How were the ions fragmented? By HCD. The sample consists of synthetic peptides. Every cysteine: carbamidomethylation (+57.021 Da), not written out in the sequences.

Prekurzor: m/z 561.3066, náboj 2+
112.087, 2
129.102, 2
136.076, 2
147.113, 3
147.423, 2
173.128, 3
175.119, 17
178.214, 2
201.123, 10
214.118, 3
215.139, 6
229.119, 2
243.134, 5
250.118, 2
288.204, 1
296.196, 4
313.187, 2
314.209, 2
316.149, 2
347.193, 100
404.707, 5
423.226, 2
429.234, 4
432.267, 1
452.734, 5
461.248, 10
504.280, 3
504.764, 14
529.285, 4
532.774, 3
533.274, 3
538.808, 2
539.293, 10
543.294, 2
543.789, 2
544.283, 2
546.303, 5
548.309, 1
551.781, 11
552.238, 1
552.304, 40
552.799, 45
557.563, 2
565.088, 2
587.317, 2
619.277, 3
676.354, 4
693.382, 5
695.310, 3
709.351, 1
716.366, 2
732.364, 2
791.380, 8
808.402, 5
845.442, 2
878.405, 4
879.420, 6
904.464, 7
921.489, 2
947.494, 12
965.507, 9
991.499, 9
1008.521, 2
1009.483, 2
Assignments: 112.087 -> imm(R-NH3), 173.128 -> a2, 175.119 -> y1, 201.123 -> b2, 229.119 -> int(LD), 296.196 -> b3-H2O, 314.209 -> b3, 316.149 -> int(SLD), 347.193 -> y5++, 404.707 -> y6++, 429.234 -> b4, 432.267 -> y3, 452.734 -> y7-NH3++, 461.248 -> y7++, 504.764 -> y8++, 529.285 -> y4-NH3, 552.304 -> parent-H2O++, 552.799 -> parent-NH3++, 676.354 -> y5-NH3, 693.382 -> y5, 808.402 -> y6, 904.464 -> y7-NH3, 921.489 -> y7, 947.494 -> b8, 991.499 -> y8-NH3, 1008.521 -> y8
Sequences that fit:
#1 ISLDFNTRR, almost certain
Chemical formula: C48H80N16O15
Theoretical neutral mass: 1120.5989 Da
Error: -0.2 ppm
Intensity explained: 72%
Bond coverage: 6 of 8
Order taken from the database: F5-N6, T7-R8